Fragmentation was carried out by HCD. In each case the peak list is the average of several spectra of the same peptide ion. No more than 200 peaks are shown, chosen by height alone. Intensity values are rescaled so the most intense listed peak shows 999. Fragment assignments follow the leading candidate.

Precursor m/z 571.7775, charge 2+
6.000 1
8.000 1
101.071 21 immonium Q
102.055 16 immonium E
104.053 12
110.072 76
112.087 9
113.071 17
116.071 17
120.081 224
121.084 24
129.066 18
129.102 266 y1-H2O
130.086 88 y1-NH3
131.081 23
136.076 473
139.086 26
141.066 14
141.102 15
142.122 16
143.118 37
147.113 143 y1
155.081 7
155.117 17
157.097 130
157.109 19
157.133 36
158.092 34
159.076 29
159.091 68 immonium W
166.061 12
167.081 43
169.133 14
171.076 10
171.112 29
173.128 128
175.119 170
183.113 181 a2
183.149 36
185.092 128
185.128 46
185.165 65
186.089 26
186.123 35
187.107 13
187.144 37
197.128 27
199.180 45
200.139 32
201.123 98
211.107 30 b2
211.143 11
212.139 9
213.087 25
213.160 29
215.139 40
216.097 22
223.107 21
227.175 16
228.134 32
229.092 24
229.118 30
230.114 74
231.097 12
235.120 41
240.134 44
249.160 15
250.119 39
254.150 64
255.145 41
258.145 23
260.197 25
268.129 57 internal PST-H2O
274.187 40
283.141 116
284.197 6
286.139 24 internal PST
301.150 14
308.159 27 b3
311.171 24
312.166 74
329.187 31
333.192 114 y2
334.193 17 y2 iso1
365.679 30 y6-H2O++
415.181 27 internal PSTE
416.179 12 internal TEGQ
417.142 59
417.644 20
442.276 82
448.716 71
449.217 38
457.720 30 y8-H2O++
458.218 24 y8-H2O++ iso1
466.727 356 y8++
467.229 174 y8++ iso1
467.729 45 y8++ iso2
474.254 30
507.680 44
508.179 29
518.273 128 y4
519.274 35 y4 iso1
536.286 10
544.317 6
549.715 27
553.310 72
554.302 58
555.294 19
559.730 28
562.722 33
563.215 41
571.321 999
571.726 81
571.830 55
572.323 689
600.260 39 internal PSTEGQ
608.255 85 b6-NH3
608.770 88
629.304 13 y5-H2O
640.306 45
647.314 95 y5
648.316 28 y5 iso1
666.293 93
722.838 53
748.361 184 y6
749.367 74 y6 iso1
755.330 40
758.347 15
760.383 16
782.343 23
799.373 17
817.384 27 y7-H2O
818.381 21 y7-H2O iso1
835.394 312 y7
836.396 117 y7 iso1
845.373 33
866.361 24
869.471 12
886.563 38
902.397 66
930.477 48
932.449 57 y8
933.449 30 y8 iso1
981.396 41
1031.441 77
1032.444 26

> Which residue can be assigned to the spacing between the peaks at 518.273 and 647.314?
The peaks are 129.041 apart, matching glutamate (E) with residue mass 129.043.

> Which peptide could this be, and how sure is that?
Q(pyro)VPSTEGQWK
Probability correct: 99%
Not ruled out: none close

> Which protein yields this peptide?
Peptidase T (pepT, P29745), residues 24 to 33.